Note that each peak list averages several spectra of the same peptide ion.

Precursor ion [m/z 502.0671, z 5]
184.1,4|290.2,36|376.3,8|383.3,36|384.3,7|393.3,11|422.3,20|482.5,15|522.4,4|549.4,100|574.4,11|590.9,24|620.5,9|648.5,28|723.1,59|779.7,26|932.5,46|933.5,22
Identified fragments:
- 290.2: b3-H2O
- 383.3: y3
- 384.3: y3 iso1
- 393.3: a4
- 482.5: y12+++
- 549.4: b5
- 590.9: y15-H2O+++
- 620.5: y16+++ or a6
- 648.5: b6
- 723.1: y12++
- 779.7: y13++
- 932.5: y8
- 933.5: y8 iso1
Suggested sequence: HGLLQVAETLDFLHNNAHLAHR (highly likely)
Modifications: none | Formula: C111H172N36O31 | Monoisotopic mass: 2505.2989 Da | Share of listed intensity explained: 90% | Cleavages seen: 6 of 21

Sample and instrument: Sample source (organism): Zea mays. Fragmented by HCD. Low-resolution MS/MS; allow 0.5 m/z on fragment masses.